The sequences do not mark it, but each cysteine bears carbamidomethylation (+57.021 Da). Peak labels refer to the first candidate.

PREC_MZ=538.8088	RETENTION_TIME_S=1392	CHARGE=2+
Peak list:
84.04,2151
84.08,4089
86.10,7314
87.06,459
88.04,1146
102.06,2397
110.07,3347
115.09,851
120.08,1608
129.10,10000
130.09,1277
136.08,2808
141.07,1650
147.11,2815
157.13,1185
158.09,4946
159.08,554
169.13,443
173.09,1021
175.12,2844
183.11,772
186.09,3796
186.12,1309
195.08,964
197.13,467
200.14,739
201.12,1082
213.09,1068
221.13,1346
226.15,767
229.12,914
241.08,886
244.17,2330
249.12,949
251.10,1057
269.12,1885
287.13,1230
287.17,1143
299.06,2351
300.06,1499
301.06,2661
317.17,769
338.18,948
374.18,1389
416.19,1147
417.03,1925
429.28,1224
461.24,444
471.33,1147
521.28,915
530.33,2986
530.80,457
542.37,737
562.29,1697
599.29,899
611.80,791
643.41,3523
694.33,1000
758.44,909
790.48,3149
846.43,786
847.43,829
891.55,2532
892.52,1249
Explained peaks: 84.08 -> immonium K-NH3, 86.10 -> immonium L/I, 87.06 -> a1, 120.08 -> immonium F, 129.10 -> y1-H2O, 130.09 -> y1-NH3, 147.11 -> y1, 158.09 -> a2, 186.09 -> b2, 226.15 -> y2-H2O, 244.17 -> y2, 269.12 -> b3-H2O, 287.13 -> b3, 287.17 -> internal TGK, 416.19 -> b4-H2O, 429.28 -> y4, 530.33 -> y5, 643.41 -> y6, 790.48 -> y7
Possible sequences:
1) NATFLTGKPK | near certain
Modifications: none | Chemical formula: C49H81N13O14 | Theoretical neutral mass: 1075.6026 Da | Mass error: +0.4 ppm | Protein: Methyltransferase domain-containing protein (A0A7M7QCV2) | Protein positions: 677-686 | Measured neutral mass: 1075.603 Da | Order taken from the database: N1-A2, G7-K8

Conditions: Sample species: Nasonia vitripennis. The enzyme used for digestion was trypsin. Data were collected on Q Exactive HF.